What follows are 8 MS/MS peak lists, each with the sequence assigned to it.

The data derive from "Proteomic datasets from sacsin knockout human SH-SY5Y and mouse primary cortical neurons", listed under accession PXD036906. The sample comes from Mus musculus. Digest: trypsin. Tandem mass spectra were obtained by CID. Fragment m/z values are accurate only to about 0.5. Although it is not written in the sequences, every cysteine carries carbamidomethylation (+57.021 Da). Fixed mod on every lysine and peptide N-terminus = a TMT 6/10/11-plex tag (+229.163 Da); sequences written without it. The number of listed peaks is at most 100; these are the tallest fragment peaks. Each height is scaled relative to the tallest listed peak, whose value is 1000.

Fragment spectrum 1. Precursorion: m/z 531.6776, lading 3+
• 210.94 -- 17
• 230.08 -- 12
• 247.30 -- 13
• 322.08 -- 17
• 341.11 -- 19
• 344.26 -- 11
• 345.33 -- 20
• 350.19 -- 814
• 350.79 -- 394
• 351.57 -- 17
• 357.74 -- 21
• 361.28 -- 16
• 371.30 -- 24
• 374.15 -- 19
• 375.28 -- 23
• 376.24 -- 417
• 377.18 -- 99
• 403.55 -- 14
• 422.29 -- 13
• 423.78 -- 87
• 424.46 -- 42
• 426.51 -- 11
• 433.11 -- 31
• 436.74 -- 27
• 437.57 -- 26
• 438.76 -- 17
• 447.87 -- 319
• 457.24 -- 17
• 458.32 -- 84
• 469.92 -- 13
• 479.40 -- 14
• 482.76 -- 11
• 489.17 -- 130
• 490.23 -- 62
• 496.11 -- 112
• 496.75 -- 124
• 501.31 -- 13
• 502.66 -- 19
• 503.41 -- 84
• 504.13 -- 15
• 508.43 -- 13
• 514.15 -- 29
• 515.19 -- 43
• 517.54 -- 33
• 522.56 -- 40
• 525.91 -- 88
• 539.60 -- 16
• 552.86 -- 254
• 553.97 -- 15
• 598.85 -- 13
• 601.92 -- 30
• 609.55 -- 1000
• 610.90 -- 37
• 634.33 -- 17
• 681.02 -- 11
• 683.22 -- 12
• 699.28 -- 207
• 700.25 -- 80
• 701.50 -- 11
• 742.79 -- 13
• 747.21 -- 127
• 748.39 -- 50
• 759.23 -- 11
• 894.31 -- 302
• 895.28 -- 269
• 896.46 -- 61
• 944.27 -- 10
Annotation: [(376.24, "y1 +K"), (489.17, "y2 +L"), (699.28, "y4 +PL"), (350.19, "y4^2"), (423.78, "y5^2 +F"), (747.21, "b5"), (894.31, "b6 +F"), (447.87, "b6^2"), (496.75, "b7^2 +P"), (552.86, "b8^2 +L"), (609.55, "b9^2 +L"), (377.18, "y1 M+1"), (700.25, "y4 M+1"), (748.39, "b5 M+1")]
Interpretation: GLSFLFPLLK
Match confidence: 0.99
Could also be: none in contention
Error: +0.1 ppm; Residues the ladder does not order: G1-L5

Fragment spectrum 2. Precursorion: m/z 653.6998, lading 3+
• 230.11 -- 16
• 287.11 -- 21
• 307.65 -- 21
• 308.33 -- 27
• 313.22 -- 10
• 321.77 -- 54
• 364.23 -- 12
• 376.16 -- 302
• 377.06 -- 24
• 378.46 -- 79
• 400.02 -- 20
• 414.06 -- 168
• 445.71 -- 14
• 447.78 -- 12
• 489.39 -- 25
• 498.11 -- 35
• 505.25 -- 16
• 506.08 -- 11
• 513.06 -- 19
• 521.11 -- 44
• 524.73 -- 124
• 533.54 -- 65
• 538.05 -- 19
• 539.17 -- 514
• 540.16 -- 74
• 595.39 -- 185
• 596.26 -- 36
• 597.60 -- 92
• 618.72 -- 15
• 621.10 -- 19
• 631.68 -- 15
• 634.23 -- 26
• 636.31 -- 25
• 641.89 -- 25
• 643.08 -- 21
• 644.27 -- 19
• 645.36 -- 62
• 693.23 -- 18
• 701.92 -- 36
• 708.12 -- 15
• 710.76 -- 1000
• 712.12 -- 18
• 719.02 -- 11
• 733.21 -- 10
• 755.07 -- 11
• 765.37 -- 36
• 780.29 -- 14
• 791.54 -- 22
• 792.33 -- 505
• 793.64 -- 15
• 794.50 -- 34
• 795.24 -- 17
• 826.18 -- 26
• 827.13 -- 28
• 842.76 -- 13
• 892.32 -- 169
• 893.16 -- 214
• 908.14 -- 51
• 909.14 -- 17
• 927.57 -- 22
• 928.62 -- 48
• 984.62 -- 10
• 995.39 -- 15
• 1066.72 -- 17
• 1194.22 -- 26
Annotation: [(376.16, "y1 +K"), (539.17, "y2 +Y"), (765.37, "y4 +LL"), (995.39, "b7"), (498.11, "b7^2"), (533.54, "b8^2 +A"), (597.60, "b9^2 +Q"), (710.76, "b11^2 +LL"), (792.33, "b12^2 +Y"), (521.11, "y2-H2O"), (634.23, "y3-H2O"), (524.73, "b8-H2O^2"), (645.36, "b10-H2O^2"), (701.92, "b11-H2O^2"), (377.06, "y1 M+1"), (540.16, "y2 M+1")]
Interpretation: EDFSSLSAQLLYK
Match confidence: 0.99
Could also be: none in contention
Error: +0.5 ppm; Residues the ladder does not order: E1-S7

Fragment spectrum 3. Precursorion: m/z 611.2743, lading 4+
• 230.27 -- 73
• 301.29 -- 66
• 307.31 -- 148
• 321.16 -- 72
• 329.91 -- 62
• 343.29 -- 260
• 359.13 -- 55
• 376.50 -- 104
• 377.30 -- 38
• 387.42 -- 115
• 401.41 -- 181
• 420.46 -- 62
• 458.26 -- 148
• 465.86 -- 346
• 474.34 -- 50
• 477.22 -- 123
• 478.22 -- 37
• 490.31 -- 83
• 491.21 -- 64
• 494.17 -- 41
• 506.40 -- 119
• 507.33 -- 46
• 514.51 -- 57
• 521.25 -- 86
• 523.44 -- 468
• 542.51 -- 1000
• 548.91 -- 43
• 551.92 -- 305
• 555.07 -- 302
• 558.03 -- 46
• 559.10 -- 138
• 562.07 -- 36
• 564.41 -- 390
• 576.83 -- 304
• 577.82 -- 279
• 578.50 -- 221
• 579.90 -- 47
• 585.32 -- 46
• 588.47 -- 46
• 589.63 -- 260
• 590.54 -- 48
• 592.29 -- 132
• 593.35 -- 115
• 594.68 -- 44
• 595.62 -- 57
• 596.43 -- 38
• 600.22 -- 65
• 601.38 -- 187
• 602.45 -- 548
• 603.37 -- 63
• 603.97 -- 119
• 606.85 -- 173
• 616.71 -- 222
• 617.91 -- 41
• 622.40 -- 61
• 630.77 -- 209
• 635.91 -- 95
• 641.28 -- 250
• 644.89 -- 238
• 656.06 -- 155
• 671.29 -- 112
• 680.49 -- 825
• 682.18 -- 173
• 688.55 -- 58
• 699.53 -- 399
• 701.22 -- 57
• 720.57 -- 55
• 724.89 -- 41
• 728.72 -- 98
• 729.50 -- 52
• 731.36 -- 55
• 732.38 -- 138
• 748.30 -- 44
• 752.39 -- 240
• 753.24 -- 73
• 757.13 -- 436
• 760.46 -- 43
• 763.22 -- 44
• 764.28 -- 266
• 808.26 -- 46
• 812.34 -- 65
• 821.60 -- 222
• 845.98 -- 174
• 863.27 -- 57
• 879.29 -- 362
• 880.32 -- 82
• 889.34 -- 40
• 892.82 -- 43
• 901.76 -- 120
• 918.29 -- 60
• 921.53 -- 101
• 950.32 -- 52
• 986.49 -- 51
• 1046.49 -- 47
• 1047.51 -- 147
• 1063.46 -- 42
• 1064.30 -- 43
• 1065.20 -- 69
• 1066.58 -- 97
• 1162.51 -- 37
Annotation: [(477.22, "y2 +TK"), (592.29, "y3 +D"), (752.39, "y4 +C"), (889.34, "y5 +H"), (986.49, "y6 +P"), (542.51, "y7^2 +P"), (699.53, "y10^2 +GWA"), (757.13, "y11^2 +D"), (821.60, "y12^2 +E"), (901.76, "y13^2 +C"), (601.38, "y13^3"), (641.28, "b3 +NCH"), (401.41, "b4^2 +C"), (465.86, "b5^2 +E"), (523.44, "b6^2 +D"), (551.92, "b7^2 +G"), (644.89, "b8^2 +W"), (680.49, "b9^2 +A"), (728.72, "b10^2 +P"), (845.98, "b12^2 +PH"), (564.41, "b12^3"), (656.06, "b14^3 +CD"), (1066.58, "y7-NH3"), (635.91, "b8-H2O^2"), (376.50, "y1 or y4^2"), (671.29, "y9^2 or b9-H2O^2"), (606.85, "precursor-H2O^4"), (478.22, "y2 M+1"), (753.24, "y4 M+1")]
Interpretation: NCHCEDGWAPPHCDTK
Match confidence: 0.99
Could also be: none in contention
Error: -1.5 ppm; Residues the ladder does not order: N1-H3, T15-K16

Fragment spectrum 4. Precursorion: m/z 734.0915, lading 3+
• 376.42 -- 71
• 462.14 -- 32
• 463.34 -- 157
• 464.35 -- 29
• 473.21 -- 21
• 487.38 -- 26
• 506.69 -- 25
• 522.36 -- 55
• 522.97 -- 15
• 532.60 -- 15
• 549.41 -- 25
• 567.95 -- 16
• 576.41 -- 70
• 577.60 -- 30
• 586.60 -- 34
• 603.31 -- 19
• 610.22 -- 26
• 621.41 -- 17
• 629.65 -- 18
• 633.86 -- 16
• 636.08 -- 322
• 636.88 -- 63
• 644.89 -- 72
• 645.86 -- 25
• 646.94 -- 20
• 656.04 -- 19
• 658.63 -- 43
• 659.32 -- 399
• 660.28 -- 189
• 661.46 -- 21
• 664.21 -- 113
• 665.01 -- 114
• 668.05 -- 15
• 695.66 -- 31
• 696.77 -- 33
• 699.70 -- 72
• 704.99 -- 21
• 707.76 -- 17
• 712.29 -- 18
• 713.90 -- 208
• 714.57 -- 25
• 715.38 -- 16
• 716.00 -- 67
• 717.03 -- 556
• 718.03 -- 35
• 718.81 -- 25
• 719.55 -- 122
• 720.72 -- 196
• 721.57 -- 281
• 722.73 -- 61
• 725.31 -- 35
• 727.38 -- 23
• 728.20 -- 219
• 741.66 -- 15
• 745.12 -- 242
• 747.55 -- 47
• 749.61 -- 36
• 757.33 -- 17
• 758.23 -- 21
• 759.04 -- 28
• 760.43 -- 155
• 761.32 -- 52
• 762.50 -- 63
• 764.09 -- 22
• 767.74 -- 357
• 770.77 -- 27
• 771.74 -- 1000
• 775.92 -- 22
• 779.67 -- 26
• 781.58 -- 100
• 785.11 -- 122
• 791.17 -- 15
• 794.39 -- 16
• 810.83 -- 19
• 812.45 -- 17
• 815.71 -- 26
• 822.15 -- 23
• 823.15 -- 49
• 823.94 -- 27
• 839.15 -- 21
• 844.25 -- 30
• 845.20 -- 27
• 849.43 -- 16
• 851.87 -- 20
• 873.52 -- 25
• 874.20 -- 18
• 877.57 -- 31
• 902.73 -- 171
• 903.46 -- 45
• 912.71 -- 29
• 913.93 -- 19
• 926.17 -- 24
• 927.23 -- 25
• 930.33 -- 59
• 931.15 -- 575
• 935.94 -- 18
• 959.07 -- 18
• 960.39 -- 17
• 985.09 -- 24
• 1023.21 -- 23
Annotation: [(659.32, "y4"), (760.43, "y5 +T"), (721.57, "y13^2"), (636.08, "b11^2"), (664.21, "b12^2 +G"), (771.74, "b14^2 or y14^2"), (728.20, "precursor-H2O^3"), (660.28, "y4 M+1"), (761.32, "y5 M+1")]
Interpretation: ELSVTAAAAQVGLTPGEK
Match confidence: 0.90
Could also be: none in contention
Error: +0.5 ppm; Residues the ladder does not order: E1-T5, A6-V11, P15-K18

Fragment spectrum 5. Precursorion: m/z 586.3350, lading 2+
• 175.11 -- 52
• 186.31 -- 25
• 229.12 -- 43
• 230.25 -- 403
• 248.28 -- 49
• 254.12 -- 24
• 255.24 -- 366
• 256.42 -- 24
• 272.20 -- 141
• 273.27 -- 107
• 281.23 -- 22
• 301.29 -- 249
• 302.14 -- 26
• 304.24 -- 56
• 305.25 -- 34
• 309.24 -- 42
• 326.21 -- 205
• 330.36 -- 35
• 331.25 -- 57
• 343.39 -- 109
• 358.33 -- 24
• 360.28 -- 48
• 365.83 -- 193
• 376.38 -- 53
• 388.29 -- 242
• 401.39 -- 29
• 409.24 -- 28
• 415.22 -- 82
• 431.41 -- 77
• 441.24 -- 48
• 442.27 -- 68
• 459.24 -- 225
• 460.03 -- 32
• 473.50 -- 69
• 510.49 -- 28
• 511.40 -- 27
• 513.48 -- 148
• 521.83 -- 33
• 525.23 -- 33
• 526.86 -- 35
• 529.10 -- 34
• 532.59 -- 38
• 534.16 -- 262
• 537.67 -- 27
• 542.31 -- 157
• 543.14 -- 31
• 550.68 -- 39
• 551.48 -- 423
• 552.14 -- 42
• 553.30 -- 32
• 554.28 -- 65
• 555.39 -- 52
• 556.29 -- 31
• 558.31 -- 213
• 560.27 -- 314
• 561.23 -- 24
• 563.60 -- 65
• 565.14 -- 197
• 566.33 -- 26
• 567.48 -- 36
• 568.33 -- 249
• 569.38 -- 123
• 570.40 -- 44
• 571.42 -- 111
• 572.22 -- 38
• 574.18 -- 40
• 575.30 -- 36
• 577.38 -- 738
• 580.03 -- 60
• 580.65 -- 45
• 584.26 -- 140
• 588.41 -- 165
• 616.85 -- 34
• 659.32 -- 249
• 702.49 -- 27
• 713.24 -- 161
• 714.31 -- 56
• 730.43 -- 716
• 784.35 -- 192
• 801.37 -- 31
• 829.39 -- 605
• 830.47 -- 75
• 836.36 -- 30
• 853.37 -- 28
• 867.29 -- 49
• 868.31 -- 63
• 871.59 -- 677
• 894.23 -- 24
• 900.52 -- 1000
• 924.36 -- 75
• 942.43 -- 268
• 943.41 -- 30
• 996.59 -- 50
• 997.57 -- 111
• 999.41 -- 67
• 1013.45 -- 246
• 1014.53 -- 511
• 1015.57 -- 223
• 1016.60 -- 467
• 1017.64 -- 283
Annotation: [(175.11, "y1 +R"), (272.20, "y2 +P"), (343.39, "y3 +A"), (442.27, "y4 +V"), (513.48, "y5 +A"), (584.26, "y6 +A"), (713.24, "y7 +E"), (784.35, "y8 +A"), (871.59, "y9 +S"), (301.29, "b1 +A"), (388.29, "b2 +S"), (459.24, "b3 +A"), (588.41, "b4 +E"), (659.32, "b5 +A"), (730.43, "b6 +A"), (829.39, "b7 +V"), (900.52, "b8 +A"), (997.57, "b9 +P"), (326.21, "y3-NH3"), (441.24, "b3-H2O"), (360.28, "a2"), (431.41, "a3"), (560.27, "a4"), (577.38, "precursor-H2O^2"), (714.31, "y7 M+1"), (830.47, "b7 M+1")]
Interpretation: ASAEAAVAPR
Match confidence: 0.99
Could also be: none in contention
Error: -0.5 ppm; Residues the ladder does not order: none

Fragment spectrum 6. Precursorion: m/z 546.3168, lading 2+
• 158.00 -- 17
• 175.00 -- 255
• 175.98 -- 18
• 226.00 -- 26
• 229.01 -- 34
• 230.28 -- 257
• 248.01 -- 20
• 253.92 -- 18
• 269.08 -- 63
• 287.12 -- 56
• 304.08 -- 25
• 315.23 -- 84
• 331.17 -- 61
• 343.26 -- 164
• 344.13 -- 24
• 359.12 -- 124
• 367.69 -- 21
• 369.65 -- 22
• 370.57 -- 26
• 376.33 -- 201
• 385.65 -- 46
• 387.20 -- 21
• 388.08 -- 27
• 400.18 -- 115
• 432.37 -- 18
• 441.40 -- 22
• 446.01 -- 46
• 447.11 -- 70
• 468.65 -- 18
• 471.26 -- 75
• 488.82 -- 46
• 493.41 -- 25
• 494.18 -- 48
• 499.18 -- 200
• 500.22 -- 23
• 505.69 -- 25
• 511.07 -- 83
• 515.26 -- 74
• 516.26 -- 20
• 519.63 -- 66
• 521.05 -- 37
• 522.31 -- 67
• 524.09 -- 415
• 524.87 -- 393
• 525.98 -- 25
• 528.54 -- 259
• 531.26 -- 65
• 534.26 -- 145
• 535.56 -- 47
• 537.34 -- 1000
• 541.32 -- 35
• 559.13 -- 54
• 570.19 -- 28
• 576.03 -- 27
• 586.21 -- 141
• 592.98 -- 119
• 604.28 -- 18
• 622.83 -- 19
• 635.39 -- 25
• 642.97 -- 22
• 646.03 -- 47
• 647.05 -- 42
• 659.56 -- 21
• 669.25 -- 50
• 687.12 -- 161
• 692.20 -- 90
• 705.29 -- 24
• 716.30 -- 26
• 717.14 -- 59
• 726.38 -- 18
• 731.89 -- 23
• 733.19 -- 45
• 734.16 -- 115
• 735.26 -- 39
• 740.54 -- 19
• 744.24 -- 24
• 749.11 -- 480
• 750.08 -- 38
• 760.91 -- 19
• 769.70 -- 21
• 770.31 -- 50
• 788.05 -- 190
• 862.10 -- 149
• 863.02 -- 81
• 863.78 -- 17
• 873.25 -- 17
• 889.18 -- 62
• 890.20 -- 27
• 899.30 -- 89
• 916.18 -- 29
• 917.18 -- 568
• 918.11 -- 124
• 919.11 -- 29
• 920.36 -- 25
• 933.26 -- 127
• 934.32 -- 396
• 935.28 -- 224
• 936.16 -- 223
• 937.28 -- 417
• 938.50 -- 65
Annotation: [(175.00, "y1 +R"), (304.08, "y2 +E"), (592.98, "y5 +STT"), (692.20, "y6 +V"), (749.11, "y7 +G"), (400.18, "b2 +LG"), (499.18, "b3 +V"), (586.21, "b4 +S"), (687.12, "b5 +T"), (788.05, "b6 +T"), (917.18, "b7 +E"), (576.03, "y5-NH3"), (669.25, "b5-H2O"), (770.31, "b6-H2O"), (899.30, "b7-H2O"), (537.34, "precursor-H2O^2"), (500.22, "b3 M+1"), (750.08, "y7 M+1"), (918.11, "b7 M+1")]
Interpretation: LGVSTTER
Match confidence: 0.99
Could also be: none in contention
Error: +0.5 ppm; Residues the ladder does not order: none

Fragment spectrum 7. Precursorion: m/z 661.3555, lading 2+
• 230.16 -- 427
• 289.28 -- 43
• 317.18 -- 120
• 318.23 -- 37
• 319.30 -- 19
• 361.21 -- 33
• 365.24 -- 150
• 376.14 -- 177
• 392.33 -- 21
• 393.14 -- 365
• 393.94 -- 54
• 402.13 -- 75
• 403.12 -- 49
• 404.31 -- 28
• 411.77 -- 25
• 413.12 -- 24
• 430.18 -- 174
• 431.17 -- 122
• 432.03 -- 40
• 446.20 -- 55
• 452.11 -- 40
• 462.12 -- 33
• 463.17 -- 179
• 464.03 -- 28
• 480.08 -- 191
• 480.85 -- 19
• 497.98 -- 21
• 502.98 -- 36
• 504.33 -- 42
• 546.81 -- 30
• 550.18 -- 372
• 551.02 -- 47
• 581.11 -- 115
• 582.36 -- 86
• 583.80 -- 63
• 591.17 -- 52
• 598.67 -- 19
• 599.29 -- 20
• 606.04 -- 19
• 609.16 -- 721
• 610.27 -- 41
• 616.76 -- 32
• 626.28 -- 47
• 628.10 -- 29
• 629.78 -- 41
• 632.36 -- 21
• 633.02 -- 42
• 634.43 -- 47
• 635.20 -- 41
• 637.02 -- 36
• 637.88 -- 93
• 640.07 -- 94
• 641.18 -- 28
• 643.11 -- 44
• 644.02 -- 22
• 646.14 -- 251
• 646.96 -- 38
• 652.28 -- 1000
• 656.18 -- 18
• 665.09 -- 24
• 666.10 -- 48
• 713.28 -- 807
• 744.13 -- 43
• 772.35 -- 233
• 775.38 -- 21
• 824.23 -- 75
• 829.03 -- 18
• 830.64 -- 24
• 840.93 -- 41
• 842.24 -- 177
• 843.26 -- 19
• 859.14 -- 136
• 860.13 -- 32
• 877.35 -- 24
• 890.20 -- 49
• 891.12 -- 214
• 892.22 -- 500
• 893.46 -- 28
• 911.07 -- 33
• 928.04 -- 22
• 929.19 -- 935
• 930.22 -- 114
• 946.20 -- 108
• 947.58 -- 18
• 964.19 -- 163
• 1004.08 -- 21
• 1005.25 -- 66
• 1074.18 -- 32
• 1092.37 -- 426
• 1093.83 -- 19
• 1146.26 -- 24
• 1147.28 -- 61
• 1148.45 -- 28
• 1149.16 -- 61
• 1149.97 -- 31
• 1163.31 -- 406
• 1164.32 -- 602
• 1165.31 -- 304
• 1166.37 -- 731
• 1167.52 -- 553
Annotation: [(376.14, "y1 +K"), (463.17, "y2 +S"), (550.18, "y3 +S"), (713.28, "y4 +Y"), (842.24, "y5 +E"), (929.19, "y6 +S"), (393.14, "b1 +Y"), (480.08, "b2 +S"), (609.16, "b3 +E"), (772.35, "b4 +Y"), (859.14, "b5 +S"), (946.20, "b6 +S"), (446.20, "y2-NH3"), (824.23, "y5-H2O"), (462.12, "b2-H2O"), (591.17, "b3-H2O"), (365.24, "a1"), (452.11, "a2"), (581.11, "a3"), (652.28, "precursor-H2O^2"), (393.94, "b1 M+1"), (464.03, "y2 M+1"), (551.02, "y3 M+1"), (610.27, "b3 M+1"), (843.26, "y5 M+1"), (860.13, "b5 M+1"), (930.22, "y6 M+1")]
Interpretation: YSEYSSK
Match confidence: 0.99
Could also be: none in contention
Error: -0.2 ppm; Residues the ladder does not order: none

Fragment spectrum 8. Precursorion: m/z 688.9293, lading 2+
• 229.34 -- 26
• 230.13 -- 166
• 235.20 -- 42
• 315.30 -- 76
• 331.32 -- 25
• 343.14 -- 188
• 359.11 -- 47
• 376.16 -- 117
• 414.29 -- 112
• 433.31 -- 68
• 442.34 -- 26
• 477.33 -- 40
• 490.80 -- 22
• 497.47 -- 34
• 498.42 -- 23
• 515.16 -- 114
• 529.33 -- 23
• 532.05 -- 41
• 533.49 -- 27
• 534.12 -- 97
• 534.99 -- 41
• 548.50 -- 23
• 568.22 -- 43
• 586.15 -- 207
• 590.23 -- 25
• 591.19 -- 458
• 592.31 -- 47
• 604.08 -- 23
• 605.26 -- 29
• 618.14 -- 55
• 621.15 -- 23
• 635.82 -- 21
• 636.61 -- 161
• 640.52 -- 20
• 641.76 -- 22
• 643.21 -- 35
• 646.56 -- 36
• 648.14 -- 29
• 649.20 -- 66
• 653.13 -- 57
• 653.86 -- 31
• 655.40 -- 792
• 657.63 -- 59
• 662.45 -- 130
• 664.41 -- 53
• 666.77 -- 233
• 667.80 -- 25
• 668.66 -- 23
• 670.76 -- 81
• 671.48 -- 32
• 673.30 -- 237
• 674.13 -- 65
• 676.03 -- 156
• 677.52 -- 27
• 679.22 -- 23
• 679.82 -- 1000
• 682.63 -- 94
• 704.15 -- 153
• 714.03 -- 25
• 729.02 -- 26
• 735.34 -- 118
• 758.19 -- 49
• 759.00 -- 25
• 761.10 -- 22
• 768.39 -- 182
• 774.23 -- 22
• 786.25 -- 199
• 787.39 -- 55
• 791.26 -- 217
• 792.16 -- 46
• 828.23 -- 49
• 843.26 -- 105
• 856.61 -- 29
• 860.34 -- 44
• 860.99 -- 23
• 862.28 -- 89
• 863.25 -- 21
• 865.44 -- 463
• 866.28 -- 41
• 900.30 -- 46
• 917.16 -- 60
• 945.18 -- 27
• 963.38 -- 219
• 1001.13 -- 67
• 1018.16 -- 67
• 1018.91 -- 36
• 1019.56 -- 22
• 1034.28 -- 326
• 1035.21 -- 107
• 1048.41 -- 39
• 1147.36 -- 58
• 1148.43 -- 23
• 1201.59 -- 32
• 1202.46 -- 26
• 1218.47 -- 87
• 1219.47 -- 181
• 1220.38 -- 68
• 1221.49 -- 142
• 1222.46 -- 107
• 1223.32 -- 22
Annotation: [(376.16, "y1 +K"), (477.33, "y2 +T"), (534.12, "y3 +G"), (591.19, "y4 +G"), (704.15, "y5 +I"), (791.26, "y6 +S"), (862.28, "y7 +A"), (963.38, "y8 +T"), (1034.28, "y9 +A"), (343.14, "b1 +I"), (414.29, "b2 +A"), (515.16, "b3 +T"), (586.15, "b4 +A"), (673.30, "b5 +S"), (786.25, "b6 +I"), (843.26, "b7 +G"), (900.30, "b8 +G"), (359.11, "y1-NH3"), (568.22, "b4-H2O"), (655.40, "b5-H2O"), (768.39, "b6-H2O"), (679.82, "precursor-H2O^2"), (534.99, "y3 M+1"), (592.31, "y4 M+1"), (674.13, "b5 M+1"), (787.39, "b6 M+1"), (792.16, "y6 M+1"), (863.25, "y7 M+1"), (1035.21, "y9 M+1")]
Interpretation: IATASIGGTK
Match confidence: 0.99
Could also be: none in contention
Error: -0.0 ppm; Residues the ladder does not order: none